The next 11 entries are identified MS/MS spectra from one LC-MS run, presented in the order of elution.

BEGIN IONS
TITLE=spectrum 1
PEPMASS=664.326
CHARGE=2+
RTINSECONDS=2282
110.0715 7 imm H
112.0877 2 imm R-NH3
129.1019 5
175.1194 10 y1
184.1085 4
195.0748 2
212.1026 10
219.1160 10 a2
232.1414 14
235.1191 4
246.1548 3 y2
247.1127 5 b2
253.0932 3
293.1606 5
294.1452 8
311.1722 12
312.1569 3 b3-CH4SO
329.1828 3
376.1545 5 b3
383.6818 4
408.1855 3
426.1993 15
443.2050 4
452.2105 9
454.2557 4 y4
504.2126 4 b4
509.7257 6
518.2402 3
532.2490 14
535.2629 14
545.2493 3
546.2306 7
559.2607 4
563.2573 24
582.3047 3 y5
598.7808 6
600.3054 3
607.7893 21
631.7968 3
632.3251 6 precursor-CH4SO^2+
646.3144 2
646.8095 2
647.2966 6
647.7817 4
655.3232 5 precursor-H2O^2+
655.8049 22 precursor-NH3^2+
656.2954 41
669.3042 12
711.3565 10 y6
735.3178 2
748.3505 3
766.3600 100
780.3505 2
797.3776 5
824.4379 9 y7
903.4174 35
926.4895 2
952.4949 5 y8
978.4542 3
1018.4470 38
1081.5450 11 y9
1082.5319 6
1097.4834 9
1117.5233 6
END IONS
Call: M[+15.9949]VEQLEQAHAR
Assignment confidence: 99%
Order not shown by the fragments: M1-V2, A8-H9

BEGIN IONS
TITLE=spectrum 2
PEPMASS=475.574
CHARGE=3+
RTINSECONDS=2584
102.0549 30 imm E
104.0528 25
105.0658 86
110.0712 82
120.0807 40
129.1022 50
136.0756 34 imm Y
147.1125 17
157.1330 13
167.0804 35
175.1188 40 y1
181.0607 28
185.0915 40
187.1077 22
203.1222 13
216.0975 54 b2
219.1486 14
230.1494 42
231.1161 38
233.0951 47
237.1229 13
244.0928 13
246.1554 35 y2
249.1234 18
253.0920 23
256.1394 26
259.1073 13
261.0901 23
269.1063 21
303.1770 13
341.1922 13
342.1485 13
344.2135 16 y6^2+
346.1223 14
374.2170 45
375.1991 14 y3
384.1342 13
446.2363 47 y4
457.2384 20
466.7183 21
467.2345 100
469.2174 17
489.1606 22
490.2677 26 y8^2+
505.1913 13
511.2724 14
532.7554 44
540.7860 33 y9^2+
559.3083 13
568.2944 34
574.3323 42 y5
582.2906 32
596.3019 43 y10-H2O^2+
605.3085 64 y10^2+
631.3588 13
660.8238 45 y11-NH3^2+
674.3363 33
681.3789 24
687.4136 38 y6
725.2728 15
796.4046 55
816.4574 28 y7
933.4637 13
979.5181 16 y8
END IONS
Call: SQETYELKAEAR
Assignment confidence: 99%
Order not shown by the fragments: S1-Q2

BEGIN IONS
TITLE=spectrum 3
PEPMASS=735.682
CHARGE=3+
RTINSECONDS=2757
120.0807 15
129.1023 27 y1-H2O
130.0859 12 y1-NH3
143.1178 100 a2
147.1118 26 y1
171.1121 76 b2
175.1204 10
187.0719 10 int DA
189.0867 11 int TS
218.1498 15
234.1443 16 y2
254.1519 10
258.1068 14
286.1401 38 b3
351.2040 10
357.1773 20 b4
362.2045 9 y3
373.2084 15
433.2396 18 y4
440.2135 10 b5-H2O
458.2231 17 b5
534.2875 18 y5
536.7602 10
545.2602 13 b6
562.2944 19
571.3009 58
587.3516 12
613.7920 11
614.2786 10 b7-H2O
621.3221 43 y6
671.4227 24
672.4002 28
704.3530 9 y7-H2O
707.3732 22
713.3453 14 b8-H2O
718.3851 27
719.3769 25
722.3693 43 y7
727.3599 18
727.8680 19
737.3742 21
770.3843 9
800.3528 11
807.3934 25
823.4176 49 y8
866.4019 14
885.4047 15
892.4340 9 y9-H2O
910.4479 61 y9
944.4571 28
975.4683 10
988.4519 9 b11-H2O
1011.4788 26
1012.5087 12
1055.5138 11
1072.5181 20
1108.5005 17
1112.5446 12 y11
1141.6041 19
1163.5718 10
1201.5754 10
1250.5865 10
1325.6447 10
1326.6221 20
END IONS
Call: AVDATSSVSTSSTTSTTSTAQSK
Assignment confidence: 99%
Order not shown by the fragments: A1-V2, S7-S12

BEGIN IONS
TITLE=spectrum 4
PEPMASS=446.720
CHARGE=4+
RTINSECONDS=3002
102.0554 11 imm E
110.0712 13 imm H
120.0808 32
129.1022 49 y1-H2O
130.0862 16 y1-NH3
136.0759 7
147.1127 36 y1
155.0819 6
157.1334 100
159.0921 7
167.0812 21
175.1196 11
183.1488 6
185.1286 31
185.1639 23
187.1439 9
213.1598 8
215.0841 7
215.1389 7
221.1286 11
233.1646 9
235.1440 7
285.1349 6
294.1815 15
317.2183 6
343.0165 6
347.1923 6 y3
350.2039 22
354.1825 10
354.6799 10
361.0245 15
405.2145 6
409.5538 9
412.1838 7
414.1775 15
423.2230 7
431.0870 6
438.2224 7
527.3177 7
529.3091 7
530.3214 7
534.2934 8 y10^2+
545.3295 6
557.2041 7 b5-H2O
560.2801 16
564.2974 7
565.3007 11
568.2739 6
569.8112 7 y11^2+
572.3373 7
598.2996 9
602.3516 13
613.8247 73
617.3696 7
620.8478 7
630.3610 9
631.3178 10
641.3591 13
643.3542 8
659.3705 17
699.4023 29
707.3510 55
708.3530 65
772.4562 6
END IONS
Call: QMEADAAGGKLDHLAEK
Assignment confidence: 85%
Order not shown by the fragments: Q1-A6, G8-L14, A15-E16
Likely interfering peptide: VLKGENPGDIAVK, charge 3, m/z 447.26; its peaks: 213.1598: b2 | 317.2183: y3 | 527.3177: b5 | 545.3295: y5 | 602.3516: y6 | 641.3591: b6 | 699.4023: y7

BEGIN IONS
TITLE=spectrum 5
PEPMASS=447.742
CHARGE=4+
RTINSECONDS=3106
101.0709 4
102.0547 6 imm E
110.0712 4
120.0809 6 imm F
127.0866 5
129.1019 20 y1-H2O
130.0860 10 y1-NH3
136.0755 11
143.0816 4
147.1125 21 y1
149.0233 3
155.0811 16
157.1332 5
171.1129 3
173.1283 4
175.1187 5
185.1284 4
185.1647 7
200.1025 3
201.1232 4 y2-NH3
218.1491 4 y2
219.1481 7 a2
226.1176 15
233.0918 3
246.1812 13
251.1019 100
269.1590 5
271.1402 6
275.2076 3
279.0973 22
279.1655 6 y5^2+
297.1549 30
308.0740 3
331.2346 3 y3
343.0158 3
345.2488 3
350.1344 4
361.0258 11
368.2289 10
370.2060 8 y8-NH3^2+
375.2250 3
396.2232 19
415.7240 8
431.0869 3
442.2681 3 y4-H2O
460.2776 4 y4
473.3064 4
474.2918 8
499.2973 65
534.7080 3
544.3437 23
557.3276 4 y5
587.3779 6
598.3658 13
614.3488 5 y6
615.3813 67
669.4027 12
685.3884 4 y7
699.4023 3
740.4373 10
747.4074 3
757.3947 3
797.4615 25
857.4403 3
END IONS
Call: VFKDKDAEVAAGPEIAK
Assignment confidence: 90%
Order not shown by the fragments: V1-A10
Likely interfering peptide: DYAAQVVK, charge 2, m/z 447.24; its peaks: 246.1812: y2 | 279.0973: b2 | 345.2488: y3 | 350.1344: b3 | 473.3064: y4 | 544.3437: y5 | 615.3813: y6

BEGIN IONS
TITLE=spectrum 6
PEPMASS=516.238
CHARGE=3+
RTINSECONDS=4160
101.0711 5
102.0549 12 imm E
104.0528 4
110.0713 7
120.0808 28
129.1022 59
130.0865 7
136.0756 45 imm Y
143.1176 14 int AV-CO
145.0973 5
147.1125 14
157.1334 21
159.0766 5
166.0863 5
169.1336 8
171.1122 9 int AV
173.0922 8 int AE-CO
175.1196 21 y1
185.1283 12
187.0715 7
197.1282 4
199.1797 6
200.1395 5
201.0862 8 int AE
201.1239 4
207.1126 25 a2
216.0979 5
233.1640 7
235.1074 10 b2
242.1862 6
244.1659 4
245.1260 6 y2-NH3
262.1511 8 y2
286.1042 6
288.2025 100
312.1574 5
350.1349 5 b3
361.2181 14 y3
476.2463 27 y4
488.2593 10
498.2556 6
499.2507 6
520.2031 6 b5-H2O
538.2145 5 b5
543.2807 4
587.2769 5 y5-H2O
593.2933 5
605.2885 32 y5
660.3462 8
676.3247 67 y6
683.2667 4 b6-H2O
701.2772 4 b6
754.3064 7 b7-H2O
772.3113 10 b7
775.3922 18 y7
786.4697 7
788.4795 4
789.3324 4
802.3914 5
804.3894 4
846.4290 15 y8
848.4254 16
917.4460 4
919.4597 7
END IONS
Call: AYDSTYAVAEDVSR
Assignment confidence: 99%
Order not shown by the fragments: A1-Y2, S4-T5

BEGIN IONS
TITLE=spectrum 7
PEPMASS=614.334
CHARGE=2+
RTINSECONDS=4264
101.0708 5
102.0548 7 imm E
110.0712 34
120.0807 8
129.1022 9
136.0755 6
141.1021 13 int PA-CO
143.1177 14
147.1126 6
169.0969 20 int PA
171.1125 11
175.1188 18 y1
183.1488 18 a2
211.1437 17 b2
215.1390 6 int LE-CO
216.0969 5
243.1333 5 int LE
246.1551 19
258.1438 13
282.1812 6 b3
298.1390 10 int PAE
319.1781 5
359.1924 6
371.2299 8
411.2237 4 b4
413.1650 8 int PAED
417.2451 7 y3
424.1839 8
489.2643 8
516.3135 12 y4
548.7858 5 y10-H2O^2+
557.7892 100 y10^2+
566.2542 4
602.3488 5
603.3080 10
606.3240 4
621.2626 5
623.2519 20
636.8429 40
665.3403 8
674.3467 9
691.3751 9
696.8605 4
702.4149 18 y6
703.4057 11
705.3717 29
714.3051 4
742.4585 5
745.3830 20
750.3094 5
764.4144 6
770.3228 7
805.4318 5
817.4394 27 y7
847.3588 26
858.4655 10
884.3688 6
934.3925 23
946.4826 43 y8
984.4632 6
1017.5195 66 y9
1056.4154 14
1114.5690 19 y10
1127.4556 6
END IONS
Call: LPAEDSVVLER
Assignment confidence: 99%
Order not shown by the fragments: S6-V7, L9-E10
Likely interfering peptide: IHPM[+15.9949]AVVEDGATIGEGVK, charge 3, m/z 613.65; its peaks: 147.1126: y1 | 489.2643: y5 | 602.3488: y6 | 665.3403: b6 | 764.4144: b7

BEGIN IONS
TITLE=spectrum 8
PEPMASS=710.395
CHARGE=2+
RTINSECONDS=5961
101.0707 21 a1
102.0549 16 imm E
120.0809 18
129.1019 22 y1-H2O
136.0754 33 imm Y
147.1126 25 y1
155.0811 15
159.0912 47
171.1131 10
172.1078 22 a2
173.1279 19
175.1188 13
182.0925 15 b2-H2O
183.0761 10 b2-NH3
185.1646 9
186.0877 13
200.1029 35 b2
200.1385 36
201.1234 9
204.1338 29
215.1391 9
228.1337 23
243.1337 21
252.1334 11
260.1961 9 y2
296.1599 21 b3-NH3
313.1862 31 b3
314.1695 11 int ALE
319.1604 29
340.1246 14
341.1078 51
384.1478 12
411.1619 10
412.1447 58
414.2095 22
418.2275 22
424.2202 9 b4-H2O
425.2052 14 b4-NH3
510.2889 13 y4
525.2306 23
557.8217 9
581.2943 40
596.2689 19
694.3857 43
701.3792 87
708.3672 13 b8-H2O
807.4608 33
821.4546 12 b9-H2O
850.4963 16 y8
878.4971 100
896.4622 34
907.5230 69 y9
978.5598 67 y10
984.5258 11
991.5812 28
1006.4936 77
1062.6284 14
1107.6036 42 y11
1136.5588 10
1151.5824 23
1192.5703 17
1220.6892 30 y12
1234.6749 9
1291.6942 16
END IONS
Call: QALEAGGVIASYLK
Assignment confidence: 99%
Order not shown by the fragments: Q1-A2, G7-A10, S11-Y12
Likely interfering peptide: QGGDAIALLYVDGK, charge 2, m/z 710.38; its peaks: 186.0877: b2 | 204.1338: y2 | 319.1604: y3 | 418.2275: y4 | 581.2943: y5 | 807.4608: y7 | 878.4971: y8 | 991.5812: y9 | 1291.6942: y13

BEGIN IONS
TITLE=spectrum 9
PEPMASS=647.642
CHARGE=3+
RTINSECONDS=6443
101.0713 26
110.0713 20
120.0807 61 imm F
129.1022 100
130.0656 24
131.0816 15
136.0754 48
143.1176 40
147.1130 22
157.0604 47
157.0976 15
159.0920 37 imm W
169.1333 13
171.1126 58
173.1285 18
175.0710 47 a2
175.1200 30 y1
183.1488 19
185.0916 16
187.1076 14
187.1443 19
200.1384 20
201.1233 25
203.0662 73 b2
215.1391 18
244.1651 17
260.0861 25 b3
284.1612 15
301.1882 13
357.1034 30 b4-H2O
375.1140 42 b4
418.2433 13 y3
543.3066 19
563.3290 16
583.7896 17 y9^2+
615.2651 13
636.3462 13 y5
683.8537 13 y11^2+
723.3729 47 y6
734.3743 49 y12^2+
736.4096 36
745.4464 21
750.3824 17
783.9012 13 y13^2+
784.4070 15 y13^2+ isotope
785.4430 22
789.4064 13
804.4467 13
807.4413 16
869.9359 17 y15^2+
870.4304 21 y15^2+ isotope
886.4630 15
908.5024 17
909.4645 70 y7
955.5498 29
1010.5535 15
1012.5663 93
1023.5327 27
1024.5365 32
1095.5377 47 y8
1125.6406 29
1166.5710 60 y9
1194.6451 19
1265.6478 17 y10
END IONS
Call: SDGDVTTVAWWSAFKDR
Assignment confidence: 99%
Order not shown by the fragments: S1-D2, A13-F14, K15-D16

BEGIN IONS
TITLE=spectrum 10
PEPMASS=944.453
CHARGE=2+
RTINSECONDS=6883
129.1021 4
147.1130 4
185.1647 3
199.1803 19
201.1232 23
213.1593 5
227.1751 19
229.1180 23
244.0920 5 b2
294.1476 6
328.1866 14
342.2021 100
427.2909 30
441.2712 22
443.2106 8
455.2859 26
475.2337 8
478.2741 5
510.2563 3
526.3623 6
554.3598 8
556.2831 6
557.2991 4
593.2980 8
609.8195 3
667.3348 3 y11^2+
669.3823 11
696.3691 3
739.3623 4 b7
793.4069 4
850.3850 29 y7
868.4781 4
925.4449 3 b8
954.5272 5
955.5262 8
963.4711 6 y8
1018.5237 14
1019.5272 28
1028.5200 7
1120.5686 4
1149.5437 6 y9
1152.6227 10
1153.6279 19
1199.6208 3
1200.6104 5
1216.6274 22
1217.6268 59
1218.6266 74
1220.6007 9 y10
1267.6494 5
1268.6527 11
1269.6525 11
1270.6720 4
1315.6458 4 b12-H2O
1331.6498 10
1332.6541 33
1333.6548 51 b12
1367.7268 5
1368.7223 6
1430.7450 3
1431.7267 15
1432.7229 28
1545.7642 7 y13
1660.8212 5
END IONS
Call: ENVPDIAWLPPTC[+57.0215]GYR
Assignment confidence: 90%
Order not shown by the fragments: E1-N2, P4-D5, P10-T12, C13-R16
Likely interfering peptide: LLDIVDPTPQTVDALM[+15.9949]K, charge 2, m/z 943.00; its peaks: 147.1130: y1 | 227.1751: b2 | 294.1476: y2 | 342.2021: b3 | 455.2859: b4 | 593.2980: y5 | 669.3823: b6 | 793.4069: y7 | 1018.5237: y9 | 1216.6274: y11 | 1331.6498: y12

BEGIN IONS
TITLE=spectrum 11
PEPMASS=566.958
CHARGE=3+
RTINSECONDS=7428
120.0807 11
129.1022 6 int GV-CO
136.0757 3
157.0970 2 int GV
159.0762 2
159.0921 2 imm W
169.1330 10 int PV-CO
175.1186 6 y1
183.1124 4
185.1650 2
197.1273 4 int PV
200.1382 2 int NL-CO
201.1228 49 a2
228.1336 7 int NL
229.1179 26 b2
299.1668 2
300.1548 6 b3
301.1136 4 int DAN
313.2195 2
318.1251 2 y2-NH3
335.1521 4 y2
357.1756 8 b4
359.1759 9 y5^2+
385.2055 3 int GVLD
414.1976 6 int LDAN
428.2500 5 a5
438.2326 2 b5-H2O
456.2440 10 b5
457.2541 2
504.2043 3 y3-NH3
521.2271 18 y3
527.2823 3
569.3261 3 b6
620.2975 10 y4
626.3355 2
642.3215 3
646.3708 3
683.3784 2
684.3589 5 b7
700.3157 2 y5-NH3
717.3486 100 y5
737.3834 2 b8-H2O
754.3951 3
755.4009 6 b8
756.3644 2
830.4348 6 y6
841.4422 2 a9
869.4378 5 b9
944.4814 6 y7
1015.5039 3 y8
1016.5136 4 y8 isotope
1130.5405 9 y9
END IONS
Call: DLAGVLDANLPVWC[+57.0215]R
Assignment confidence: 99%
Order not shown by the fragments: D1-L2

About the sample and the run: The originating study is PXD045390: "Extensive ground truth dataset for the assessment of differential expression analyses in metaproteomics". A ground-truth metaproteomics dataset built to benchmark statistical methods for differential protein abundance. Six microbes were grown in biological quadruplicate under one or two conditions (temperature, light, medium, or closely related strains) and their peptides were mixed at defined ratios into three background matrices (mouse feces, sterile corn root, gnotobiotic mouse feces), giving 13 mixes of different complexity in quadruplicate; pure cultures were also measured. Enzymatic digestion was performed using trypsin. Instrument: Orbitrap Exploris 480 (fragmentation by HCD).